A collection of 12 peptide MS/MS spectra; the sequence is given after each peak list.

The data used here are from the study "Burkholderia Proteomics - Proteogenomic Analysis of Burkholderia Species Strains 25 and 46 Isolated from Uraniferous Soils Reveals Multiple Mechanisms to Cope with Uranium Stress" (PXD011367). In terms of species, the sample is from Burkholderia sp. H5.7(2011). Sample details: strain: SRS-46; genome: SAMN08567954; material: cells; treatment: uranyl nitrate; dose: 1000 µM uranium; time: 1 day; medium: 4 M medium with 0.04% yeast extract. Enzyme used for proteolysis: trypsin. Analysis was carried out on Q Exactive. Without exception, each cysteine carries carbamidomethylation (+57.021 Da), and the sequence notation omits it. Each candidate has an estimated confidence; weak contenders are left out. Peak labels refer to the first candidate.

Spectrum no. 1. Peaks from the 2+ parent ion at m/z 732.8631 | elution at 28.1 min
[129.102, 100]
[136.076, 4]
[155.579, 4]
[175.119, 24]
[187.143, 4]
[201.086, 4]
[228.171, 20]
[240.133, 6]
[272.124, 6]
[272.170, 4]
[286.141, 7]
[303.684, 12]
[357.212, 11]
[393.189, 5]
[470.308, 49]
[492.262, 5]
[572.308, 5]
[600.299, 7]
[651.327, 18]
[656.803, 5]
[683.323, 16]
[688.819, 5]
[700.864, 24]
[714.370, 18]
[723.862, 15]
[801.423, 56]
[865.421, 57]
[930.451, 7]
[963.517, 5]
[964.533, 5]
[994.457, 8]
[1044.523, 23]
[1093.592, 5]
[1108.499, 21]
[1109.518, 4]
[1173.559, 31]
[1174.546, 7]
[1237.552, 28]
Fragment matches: y(1) +R 175.119 | y(3) +AM(+15.99) 393.189 | y(4) +V 492.262 | y(7) +PFE 865.421 | y(8) +E 994.457 | y(9) +N 1108.499 | y(10) +E 1237.552 | y(11)²⁺ +K 683.323 | b(2) +VK 228.171 | b(3) +E 357.212 | b(5) +NE 600.299 | y(7)-CH4SO 801.423 | y(11)-CH4SO²⁺ 651.327 | precursor-CH4SO²⁺ 700.864 | precursor-H2O²⁺ 723.862
Proposed peptides:
- VKENEPFEVAM(+15.99)R [99%]
Mods: oxidation on M11
Neutral mass: 1463.712 Da

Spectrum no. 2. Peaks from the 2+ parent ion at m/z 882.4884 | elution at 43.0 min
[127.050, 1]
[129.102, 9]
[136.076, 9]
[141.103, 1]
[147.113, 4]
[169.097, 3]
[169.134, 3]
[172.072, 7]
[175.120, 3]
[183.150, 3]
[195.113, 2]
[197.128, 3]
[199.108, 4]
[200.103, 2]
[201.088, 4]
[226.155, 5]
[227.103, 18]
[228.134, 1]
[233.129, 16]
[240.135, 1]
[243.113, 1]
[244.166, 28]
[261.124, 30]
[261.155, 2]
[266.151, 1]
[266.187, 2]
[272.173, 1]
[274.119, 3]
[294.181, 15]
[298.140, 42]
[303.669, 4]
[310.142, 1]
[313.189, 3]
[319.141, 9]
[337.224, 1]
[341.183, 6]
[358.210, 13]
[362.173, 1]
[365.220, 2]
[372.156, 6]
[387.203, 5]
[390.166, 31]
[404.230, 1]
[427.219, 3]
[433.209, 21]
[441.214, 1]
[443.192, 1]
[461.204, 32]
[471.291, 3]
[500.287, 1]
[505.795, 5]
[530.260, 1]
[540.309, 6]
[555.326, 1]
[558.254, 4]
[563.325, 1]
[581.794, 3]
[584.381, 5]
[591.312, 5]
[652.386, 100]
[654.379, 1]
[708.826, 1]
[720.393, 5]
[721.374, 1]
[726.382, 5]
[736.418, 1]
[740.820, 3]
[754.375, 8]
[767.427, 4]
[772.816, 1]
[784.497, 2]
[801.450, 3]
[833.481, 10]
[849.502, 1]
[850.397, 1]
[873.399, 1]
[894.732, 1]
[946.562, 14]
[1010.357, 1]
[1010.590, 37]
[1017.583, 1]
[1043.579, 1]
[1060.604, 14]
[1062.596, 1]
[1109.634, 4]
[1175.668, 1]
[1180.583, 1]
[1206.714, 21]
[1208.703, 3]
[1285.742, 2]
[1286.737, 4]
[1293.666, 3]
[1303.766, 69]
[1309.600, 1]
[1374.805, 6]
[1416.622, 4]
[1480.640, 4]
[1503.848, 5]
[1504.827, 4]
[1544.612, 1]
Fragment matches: y(1) +K 147.113 | y(2) +P 244.166 | y(3) +N 358.210 | y(4) +I 471.291 | y(5) +L 584.381 | y(7) +TV 784.497 | y(9) +PE 1010.590 | y(9)²⁺ 505.795 | y(10)²⁺ +V 555.326 | y(11) +P 1206.714 | y(12) +P 1303.766 | y(12)²⁺ 652.386 | y(13) +A 1374.805 | y(14) +E 1503.848 | b(2) +YP 261.124 | b(3) +E 390.166 | b(4) +A 461.204 | b(5) +P 558.254 | b(7) +PV 754.375 | b(11) 1180.583 | b(12) +L 1293.666 | y(1)-H2O 129.102 | y(2)-H2O 226.155 | y(3)-NH3 341.183 | y(12)-H2O 1285.742 | y(12)-NH3 1286.737 | b(2)-H2O 243.113 | b(3)-H2O 372.156 | b(4)-H2O 443.192 | a(2) 233.129 | a(3) 362.173 | a(4) 433.209 | a(5) 530.260 | a(7) 726.382 | internal AP-CO 141.103 | internal AP 169.097 | internal PV-CO 169.134 | internal PP 195.113 | internal PV 197.128 | internal PE-CO 199.108 | internal EA 201.088 | internal PE 227.103 | internal IN 228.134 | internal APP 266.151 | internal PPV 294.181 | internal PEA 298.140 | internal APPV 365.220 | internal VPET 427.219 | internal PEAPPV 591.312 | immonium Y 136.076
Proposed peptides:
- YPEAPPVPETVLINPK [99%]
Mods: none
Neutral mass: 1762.962 Da

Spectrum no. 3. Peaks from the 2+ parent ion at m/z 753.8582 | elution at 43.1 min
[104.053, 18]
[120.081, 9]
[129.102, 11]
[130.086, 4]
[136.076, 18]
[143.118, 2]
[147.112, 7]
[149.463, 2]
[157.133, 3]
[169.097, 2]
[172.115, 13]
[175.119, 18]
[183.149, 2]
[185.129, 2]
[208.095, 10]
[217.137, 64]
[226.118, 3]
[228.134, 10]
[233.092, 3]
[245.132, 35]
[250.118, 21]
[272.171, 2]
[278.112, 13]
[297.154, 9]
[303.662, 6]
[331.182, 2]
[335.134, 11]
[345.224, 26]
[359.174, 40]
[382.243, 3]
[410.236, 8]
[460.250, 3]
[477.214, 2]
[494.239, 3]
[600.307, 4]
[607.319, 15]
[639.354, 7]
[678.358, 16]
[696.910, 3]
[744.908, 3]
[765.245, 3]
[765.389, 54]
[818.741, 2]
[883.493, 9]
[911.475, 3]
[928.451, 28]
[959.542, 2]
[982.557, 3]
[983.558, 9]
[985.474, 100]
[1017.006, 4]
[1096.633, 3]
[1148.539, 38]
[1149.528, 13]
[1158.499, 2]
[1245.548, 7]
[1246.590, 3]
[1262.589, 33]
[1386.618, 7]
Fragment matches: y(1) +R 175.119 | y(3) +AV 345.224 | y(4) +D 460.250 | y(5) +F 607.319 | y(6) +A 678.358 | y(7) +S 765.389 | y(8) +Y 928.451 | y(9) +G 985.474 | y(10) +Y 1148.539 | y(11) +N 1262.589 | b(2) +ML 245.132 | b(3) +N 359.174 | y(11)-NH3 1245.548 | a(2) 217.137 | a(3) 331.182 | internal LN 228.134 | internal NY-CO 250.118 | internal NY 278.112 | internal NYG 335.134 | immonium M 104.053 | immonium F 120.081 | immonium Y 136.076
Proposed peptides:
- MLNYGYSAFDAVR [99%]
Mods: none
Neutral mass: 1505.702 Da

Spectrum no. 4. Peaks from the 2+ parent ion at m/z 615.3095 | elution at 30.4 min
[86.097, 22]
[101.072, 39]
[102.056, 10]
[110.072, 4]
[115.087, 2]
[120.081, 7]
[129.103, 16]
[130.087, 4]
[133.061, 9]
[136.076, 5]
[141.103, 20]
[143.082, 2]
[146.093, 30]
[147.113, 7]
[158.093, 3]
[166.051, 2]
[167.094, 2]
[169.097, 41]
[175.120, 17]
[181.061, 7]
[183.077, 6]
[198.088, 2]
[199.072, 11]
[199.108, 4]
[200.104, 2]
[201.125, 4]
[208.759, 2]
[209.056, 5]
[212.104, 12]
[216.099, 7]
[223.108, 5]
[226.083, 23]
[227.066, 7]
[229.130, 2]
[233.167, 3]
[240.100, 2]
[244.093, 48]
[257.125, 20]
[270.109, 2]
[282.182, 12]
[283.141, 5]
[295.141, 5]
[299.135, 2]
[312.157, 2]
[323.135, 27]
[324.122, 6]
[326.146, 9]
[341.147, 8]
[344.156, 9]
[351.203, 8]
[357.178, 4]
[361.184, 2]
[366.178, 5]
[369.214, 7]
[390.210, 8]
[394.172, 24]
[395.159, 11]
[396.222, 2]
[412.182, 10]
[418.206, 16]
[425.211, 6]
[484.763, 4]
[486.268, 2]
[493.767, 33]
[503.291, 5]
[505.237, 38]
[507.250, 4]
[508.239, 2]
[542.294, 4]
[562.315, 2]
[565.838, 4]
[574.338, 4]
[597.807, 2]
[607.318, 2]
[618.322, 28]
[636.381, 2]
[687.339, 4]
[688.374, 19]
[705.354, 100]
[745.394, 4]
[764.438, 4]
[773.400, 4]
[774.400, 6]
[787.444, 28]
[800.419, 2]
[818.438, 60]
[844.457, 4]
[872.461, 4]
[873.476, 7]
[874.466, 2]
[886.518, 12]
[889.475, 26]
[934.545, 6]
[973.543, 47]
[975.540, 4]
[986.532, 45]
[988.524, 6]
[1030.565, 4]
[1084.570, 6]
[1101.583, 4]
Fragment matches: y(1) +R 175.120 | y(3) +GE 361.184 | y(4) +G 418.206 | y(5) +S 505.237 | y(6) +L 618.322 | y(7) +S 705.354 | y(8) +L 818.438 | y(9) +A 889.475 | y(10) +P 986.532 | y(10)²⁺ 493.767 | b(2) +EN 244.093 | b(3) +P 341.147 | b(4) +A 412.182 | y(1)-NH3 158.093 | y(3)-NH3 344.156 | y(7)-H2O 687.339 | y(10)-H2O²⁺ 484.763 | b(2)-H2O 226.083 | b(2)-NH3 227.066 | b(3)-H2O 323.135 | b(3)-NH3 324.122 | b(4)-H2O 394.172 | b(4)-NH3 395.159 | b(5)-NH3 508.239 | a(1) 102.056 | a(2) 216.099 | internal PA-CO 141.103 | internal PA 169.097 | internal LS 201.125 | internal NP 212.104 | internal PAL 282.182 | internal NPA 283.141 | internal PALS 369.214 | internal NPAL 396.222 | immonium L/I 86.097
Proposed peptides:
- ENPALSLSGGER [99%]
Mods: none
Neutral mass: 1228.604 Da

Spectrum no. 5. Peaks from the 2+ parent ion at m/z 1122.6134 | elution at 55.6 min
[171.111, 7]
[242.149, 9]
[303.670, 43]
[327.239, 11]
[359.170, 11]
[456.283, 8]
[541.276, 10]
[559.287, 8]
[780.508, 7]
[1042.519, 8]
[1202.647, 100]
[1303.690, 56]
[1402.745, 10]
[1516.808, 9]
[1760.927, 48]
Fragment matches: y(11) 1202.647 | y(12) +T 1303.690 | y(14) +NV 1516.808 | y(16) +PF 1760.927 | b(3) +LAG 242.149 | internal GL 171.111 | internal PFN 359.170 | internal PFNVT 559.287
Proposed peptides:
- LAGLEPFNVTPGTLFINVGER [90%]
Mods: none
Neutral mass: 2243.212 Da

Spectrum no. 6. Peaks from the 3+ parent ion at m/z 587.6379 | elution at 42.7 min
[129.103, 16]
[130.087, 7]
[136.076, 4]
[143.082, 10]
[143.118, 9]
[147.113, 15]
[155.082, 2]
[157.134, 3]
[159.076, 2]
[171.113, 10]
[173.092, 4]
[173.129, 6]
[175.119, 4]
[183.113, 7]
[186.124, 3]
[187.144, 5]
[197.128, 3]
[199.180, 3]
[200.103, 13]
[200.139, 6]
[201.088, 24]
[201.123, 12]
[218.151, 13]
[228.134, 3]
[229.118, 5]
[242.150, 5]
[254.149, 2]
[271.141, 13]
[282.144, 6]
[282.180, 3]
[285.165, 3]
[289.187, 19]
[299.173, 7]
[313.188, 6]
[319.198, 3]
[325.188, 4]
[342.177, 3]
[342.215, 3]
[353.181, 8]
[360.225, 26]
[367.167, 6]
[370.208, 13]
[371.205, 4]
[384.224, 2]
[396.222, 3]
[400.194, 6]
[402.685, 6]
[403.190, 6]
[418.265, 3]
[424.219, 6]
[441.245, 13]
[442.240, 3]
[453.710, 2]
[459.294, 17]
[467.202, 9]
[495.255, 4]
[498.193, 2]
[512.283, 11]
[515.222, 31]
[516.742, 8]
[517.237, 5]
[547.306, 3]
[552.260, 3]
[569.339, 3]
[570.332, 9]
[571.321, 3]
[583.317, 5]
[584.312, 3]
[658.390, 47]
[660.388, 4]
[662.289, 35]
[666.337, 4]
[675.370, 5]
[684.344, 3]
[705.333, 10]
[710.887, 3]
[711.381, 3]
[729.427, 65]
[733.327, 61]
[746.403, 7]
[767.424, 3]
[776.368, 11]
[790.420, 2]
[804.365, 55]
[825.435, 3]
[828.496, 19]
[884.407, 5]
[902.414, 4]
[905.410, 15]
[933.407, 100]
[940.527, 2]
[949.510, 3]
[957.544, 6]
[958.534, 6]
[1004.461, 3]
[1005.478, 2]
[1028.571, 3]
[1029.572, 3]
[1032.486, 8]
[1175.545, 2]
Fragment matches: y(1) +K 147.113 | y(2) +A 218.151 | y(3) +A 289.187 | y(4) +A 360.225 | y(5) +V 459.294 | y(7) +AQ 658.390 | y(8) +A 729.427 | y(9) +V 828.496 | y(10) +E 957.544 | y(11) +A 1028.571 | b(2) +RQ 285.165 | b(3) +D 400.194 | b(4) +D 515.222 | b(5) +F 662.289 | b(6) +A 733.327 | b(6)²⁺ 367.167 | b(7) +A 804.365 | b(7)²⁺ 402.685 | b(8) +E 933.407 | b(8)²⁺ 467.202 | b(9)²⁺ +V 516.742 | b(10)²⁺ +A 552.260 | y(1)-H2O 129.103 | y(1)-NH3 130.087 | y(2)-H2O 200.139 | y(2)-NH3 201.123 | y(4)-H2O 342.215 | b(4)-NH3 498.193 | a(6) 705.333 | a(7) 776.368 | a(8) 905.410 | internal AA 143.082 | internal VA-CO 143.118 | internal VA 171.113 | internal AE-CO 173.092 | internal AQ 200.103 | internal AE 201.088 | internal QV 228.134 | internal EV 229.118 | internal VAA 242.150 | internal AAQ 271.141 | internal AQV 299.173 | internal VAAA 313.188 | internal VAAQ 370.208 | b(7)²⁺ M+1 403.190 | y(11) M+1 1029.572
Proposed peptides:
- RQDDFAAEVAAQVAAAK [99%]
Mods: none
Neutral mass: 1759.892 Da

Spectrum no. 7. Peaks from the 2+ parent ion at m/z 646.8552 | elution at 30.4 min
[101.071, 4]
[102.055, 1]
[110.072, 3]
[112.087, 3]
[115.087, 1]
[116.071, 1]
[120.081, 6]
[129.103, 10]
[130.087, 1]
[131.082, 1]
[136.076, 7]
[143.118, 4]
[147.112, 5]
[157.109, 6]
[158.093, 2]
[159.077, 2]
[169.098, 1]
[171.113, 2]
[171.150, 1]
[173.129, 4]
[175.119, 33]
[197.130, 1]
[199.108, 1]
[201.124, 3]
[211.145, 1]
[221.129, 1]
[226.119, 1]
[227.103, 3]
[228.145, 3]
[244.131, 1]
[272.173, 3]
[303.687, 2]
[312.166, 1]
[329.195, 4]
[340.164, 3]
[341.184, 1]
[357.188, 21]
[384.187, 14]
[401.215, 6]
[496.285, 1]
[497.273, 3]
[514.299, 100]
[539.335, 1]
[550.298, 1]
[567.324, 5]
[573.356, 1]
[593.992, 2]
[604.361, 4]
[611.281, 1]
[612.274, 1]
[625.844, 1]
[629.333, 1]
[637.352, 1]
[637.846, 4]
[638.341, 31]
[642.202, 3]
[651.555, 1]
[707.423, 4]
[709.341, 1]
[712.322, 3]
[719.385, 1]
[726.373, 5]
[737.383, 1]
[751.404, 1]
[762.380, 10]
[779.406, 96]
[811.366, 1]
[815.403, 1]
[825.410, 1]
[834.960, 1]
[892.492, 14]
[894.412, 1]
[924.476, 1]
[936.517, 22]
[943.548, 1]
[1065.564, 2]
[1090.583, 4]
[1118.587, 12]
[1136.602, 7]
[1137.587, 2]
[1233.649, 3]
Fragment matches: y(1) +R 175.119 | y(3) +PE 401.215 | y(4) +L 514.299 | y(5) +D 629.333 | y(6) +P 726.373 | y(8) +PL 936.517 | y(9) +E 1065.564 | y(10) +A 1136.602 | b(2) +RA 228.145 | b(3) +E 357.188 | b(5) +PL 567.324 | b(7) +PD 779.406 | b(8) +L 892.492 | b(10) +PE 1118.587 | y(1)-H2O 157.109 | y(1)-NH3 158.093 | y(3)-NH3 384.187 | y(4)-H2O 496.285 | y(4)-NH3 497.273 | b(3)-NH3 340.164 | b(5)-NH3 550.298 | b(7)-NH3 762.380 | a(3) 329.195 | a(5) 539.335 | precursor-H2O²⁺ 637.846 | precursor-NH3²⁺ 638.341 | internal EP-CO 199.108 | internal PL 211.145 | internal EP 227.103 | immonium E 102.055 | immonium R-NH3 112.087
Proposed peptides:
- RAEPLPDLPER [99%]
Mods: none
Neutral mass: 1291.696 Da

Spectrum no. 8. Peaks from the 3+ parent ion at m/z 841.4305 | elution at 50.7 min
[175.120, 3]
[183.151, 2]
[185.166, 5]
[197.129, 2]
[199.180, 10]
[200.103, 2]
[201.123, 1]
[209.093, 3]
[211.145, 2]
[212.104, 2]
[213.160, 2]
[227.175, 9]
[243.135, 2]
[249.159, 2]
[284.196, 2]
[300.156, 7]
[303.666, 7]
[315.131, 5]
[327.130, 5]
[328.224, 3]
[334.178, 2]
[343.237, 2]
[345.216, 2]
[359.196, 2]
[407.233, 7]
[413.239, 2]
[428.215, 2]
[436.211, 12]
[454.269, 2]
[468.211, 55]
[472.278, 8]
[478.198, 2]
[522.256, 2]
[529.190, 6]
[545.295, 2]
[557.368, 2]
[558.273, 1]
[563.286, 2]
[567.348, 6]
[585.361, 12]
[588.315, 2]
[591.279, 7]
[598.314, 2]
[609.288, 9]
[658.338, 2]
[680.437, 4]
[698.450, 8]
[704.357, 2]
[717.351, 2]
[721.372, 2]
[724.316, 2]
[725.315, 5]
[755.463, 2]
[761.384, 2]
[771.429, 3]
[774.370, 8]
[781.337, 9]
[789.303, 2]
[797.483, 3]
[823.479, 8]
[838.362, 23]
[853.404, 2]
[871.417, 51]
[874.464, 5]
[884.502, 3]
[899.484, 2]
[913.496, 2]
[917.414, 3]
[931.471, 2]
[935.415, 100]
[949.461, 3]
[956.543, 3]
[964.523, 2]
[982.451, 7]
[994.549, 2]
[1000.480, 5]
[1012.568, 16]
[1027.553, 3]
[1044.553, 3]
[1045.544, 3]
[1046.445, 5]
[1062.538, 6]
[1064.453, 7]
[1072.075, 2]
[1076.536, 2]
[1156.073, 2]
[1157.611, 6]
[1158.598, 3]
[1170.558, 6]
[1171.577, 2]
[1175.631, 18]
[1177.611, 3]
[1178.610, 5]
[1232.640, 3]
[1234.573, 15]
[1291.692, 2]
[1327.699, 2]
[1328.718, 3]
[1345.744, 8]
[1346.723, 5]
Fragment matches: y(3) +M(+15.99)LK 407.233 | b(2) +IL 227.175 | b(3) +T 328.224 | b(5) +SG 472.278 | b(6) +L 585.361 | b(7) +L 698.450 | b(8) +G 755.463 | b(9) +E 884.502 | b(10) +Q 1012.568 | b(11) +Y 1175.631 | y(3)-CH4SO 343.237 | b(5)-H2O 454.269 | b(6)-H2O 567.348 | b(7)-H2O 680.437 | b(10)-H2O 994.549 | b(11)-H2O 1157.611 | b(11)-NH3 1158.598 | a(2) 199.180 | a(6) 557.368
Proposed peptides:
- ILTSGLLGEQYVGLEPGGDSEM(+15.99)LK [90%]
Mods: oxidation on M22
Neutral mass: 2521.270 Da

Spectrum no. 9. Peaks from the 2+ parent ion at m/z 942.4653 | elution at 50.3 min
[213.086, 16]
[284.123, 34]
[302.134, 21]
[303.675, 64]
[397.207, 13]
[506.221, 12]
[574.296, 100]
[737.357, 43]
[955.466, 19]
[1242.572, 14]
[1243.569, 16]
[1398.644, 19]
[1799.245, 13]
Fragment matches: y(5) 574.296 | y(6) +Y 737.357 | y(8) +AF 955.466 | y(11) +DAT 1242.572 | y(13) +GV 1398.644 | b(3) +ETA 302.134 | b(2)-H2O 213.086 | b(3)-H2O 284.123 | b(4)-H2O 397.207 | y(11) M+1 1243.569
Proposed peptides:
- ETALAGVDATAFYPSWGK [90%]
Mods: none
Neutral mass: 1882.916 Da

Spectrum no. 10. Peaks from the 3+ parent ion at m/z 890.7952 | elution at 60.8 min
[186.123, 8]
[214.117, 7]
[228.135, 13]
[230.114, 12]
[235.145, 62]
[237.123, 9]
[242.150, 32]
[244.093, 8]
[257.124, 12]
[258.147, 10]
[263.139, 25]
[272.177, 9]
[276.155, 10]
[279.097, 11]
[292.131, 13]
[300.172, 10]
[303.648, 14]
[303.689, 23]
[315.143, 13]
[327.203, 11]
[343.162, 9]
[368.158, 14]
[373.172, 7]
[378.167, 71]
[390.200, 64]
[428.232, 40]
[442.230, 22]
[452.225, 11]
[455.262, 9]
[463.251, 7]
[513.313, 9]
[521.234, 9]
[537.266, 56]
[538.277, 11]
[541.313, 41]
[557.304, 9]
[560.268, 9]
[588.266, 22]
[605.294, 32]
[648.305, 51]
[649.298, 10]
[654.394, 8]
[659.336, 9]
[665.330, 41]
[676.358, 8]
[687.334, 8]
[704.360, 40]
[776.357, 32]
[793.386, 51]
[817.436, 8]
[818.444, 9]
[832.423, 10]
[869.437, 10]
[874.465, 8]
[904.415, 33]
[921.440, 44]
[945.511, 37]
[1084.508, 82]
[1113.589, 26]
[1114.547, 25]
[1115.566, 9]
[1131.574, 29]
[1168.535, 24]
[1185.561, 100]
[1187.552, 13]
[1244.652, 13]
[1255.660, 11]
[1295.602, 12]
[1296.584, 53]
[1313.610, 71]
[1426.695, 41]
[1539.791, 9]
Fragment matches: y(2) +EK 276.155 | y(3) +N 390.200 | y(4) +F 537.266 | y(5) +Q 665.330 | y(6) +Q 793.386 | y(7) +Q 921.440 | y(8) +Y 1084.508 | y(9) +T 1185.561 | y(10) +Q 1313.610 | y(11) +I 1426.695 | y(12) +L 1539.791 | b(2) +VY 263.139 | b(3) +D 378.167 | b(5) +LN 605.294 | b(6) +V 704.360 | b(7) +L 817.436 | b(8) +G 874.465 | b(9) +A 945.511 | b(10) +W 1131.574 | b(11) +L 1244.652 | y(2)-H2O 258.147 | y(3)-NH3 373.172 | y(5)-NH3 648.305 | y(6)-NH3 776.357 | y(7)-NH3 904.415 | y(7)-H2O²⁺ 452.225 | y(9)-NH3 1168.535 | y(10)-H2O 1295.602 | y(10)-NH3 1296.584 | b(5)-NH3 588.266 | b(6)-NH3 687.334 | b(10)-H2O 1113.589 | b(10)-NH3 1114.547 | a(2) 235.145 | internal NV-CO 186.123 | internal NV 214.117 | internal LN 228.135 | internal QT 230.114 | internal IQ 242.150 | internal NE 244.093 | internal QQ 257.124 | internal WL-CO 272.177 | internal YD 279.097 | internal YQ 292.131 | internal WL 300.172 | internal GAW 315.143 | internal LNV 327.203 | internal DLN 343.162 | internal LGAW 428.232 | internal DLNV 442.230 | internal QTYQ 521.234 | internal WLIQ 541.313
Proposed peptides:
- VYDLNVLGAWLIQTYQQQFNEK [99%]
Mods: none
Neutral mass: 2669.364 Da

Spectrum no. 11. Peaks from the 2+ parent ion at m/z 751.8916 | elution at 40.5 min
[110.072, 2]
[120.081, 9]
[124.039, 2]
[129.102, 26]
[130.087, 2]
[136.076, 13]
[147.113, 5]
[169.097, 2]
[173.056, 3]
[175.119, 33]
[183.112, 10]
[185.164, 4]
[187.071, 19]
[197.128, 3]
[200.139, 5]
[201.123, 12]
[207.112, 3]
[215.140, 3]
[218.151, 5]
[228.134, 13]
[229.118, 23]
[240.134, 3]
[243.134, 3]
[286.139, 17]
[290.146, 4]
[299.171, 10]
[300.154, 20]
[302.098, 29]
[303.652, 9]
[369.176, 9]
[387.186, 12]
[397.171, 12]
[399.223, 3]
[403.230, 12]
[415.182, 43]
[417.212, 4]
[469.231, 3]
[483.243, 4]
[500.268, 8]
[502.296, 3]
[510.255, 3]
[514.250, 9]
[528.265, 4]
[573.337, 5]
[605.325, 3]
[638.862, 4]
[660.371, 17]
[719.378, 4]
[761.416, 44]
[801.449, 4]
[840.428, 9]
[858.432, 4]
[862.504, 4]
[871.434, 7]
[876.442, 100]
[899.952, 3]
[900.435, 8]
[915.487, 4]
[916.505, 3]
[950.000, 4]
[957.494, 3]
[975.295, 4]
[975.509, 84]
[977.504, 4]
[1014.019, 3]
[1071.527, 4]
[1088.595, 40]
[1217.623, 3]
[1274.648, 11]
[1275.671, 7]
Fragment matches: y(1) +R 175.119 | y(2) +D 290.146 | y(3) +I 403.230 | y(4) +V 502.296 | y(5) +A 573.337 | y(6) +S 660.371 | y(7) +T 761.416 | y(8) +D 876.442 | y(9) +V 975.509 | y(10) +L 1088.595 | y(12) +GE 1274.648 | b(2) +LD 229.118 | b(3) +G 286.139 | b(4) +E 415.182 | b(5) +L 528.265 | y(8)-H2O 858.432 | y(9)-H2O 957.494 | b(4)-H2O 397.171 | b(5)-H2O 510.255 | a(2) 201.123 | a(4) 387.186 | a(5) 500.268 | internal DG 173.056 | internal GE 187.071 | internal EL-CO 215.140 | internal EL 243.134 | internal GEL 300.154 | internal DGE 302.098 | internal GELV 399.223
Proposed peptides:
- LDGELVDTSAVIDR [99%]
Mods: none
Neutral mass: 1501.769 Da

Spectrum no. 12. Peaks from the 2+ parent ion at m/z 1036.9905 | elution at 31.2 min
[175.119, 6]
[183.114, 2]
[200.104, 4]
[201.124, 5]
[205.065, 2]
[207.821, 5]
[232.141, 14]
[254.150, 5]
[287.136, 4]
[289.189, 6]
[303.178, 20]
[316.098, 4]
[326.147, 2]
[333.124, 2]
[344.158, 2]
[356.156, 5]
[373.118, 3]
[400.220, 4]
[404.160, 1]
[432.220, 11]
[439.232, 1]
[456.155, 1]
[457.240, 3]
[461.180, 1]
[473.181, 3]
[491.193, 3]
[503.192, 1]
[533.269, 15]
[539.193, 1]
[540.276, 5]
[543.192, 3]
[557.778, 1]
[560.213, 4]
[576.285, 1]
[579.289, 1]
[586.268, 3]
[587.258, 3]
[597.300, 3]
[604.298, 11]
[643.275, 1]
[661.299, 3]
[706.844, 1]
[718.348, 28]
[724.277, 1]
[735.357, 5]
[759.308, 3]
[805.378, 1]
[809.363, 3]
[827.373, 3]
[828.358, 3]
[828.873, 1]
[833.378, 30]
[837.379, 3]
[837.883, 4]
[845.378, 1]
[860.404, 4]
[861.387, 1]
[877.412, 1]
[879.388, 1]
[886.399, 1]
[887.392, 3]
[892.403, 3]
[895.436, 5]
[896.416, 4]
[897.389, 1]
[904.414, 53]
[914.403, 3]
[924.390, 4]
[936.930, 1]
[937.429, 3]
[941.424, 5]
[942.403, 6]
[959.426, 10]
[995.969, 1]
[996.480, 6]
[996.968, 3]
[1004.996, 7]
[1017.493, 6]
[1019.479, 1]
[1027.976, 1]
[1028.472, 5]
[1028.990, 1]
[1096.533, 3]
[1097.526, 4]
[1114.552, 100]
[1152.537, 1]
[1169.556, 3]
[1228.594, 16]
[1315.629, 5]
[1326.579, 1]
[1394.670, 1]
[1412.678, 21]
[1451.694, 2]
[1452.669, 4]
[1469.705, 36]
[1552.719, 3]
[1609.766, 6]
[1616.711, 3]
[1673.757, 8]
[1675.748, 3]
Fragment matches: y(1) +R 175.119 | y(2) +G 232.141 | y(3) +A 303.178 | y(4) +E 432.220 | y(5) +T 533.269 | y(7) +NA 718.348 | y(8) +D 833.378 | y(9) +A 904.414 | y(10) +I 1017.493 | y(11) +P 1114.552 | y(11)²⁺ 557.778 | y(12) +N 1228.594 | y(13) +S 1315.629 | y(14) +P 1412.678 | y(14)²⁺ 706.844 | y(15) +G 1469.705 | y(15)²⁺ 735.357 | y(17) +GM(+15.99) 1673.757 | y(17)²⁺ 837.379 | y(19)²⁺ +AQ 936.930 | b(2) +LS 201.124 | b(4) +AQ 400.220 | b(5) +G 457.240 | b(7) +M(+15.99)G 661.299 | b(9) +PS 845.378 | b(10) +N 959.426 | b(12) +PI 1169.556 | y(9)-H2O 886.399 | y(9)-NH3 887.392 | y(11)-H2O 1096.533 | y(11)-NH3 1097.526 | y(14)-H2O 1394.670 | y(15)-H2O 1451.694 | y(17)-CH4SO 1609.766 | y(17)-CH4SO²⁺ 805.378 | y(17)-NH3²⁺ 828.873 | y(18)-H2O²⁺ 892.403 | b(2)-H2O 183.114 | b(3)-H2O 254.150 | b(5)-H2O 439.232 | b(6)-CH4SO 540.276 | b(6)-H2O 586.268 | b(7)-CH4SO 597.300 | b(9)-H2O 827.373 | b(9)-NH3 828.358 | b(10)-H2O 941.424 | b(10)-NH3 942.403 | b(12)-NH3 1152.537 | precursor-CH4SO²⁺ 1004.996 | precursor-H2O²⁺ 1027.976 | precursor-NH3²⁺ 1028.472 | internal AQ 200.104 | internal GM(+15.99) 205.065 | internal SAQ 287.136 | internal QGM(+15.99) 333.124 | internal SAQG 344.158 | internal GPSN 356.156 | internal AQGM(+15.99) 404.160 | y(17)²⁺ M+1 837.883 | y(19)²⁺ M+1 937.429
Proposed peptides:
- LSAQGM(+15.99)GPSNPIADNATEAGR [99%]
Mods: oxidation on M6
Neutral mass: 2071.966 Da